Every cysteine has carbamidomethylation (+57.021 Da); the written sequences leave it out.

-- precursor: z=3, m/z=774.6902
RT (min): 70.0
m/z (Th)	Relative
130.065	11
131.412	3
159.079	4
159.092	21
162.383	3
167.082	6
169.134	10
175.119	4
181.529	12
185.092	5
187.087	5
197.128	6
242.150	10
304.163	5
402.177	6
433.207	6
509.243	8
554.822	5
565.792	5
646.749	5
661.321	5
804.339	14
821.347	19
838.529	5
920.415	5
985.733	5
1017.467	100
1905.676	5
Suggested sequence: IQCVDGMWTTLPVCVEEER [99%]
Chemical formula: C98H156N26O33S3
Mass error: -0.1 ppm
Explained intensity: 74%
Bond coverage: 10 of 18
Observed mass: 2321.049 Da
Identified fragments: 1017.467 -> y8, 159.092 -> immonium W, 821.347 -> y6, 804.339 -> b7, 169.134 -> int PV-CO, 242.150 -> b2, 509.243 -> y8++, 433.207 -> y3, 402.177 -> b3, 197.128 -> int PV, 661.321 -> y5, 920.415 -> y7, 304.163 -> y2, 175.119 -> y1

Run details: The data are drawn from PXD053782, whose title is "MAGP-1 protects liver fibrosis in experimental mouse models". The material is from Mus musculus. The study asks how loss of the microfibril protein MFAP-2 affects the extracellular matrix in fibrotic mouse liver. Livers from Mfap2 knockout mice and wild-type littermates, both given carbon tetrachloride (CCl4) for 8 weeks, were decellularized, and the insoluble matrisome of the scaffolds was compared by label-free proteomics. The sample: material: liver extracellular matrix scaffold; genotype: wild type (Mfap2+/+ littermate); treatment: carbon tetrachloride (CCl4) injection; time: 8 weeks of CCl4; extract: decellularized insoluble matrix, in-solution digest. Proteins were digested with trypsin. The fragmentation method was HCD, and the measurements were made on LTQ Orbitrap Elite.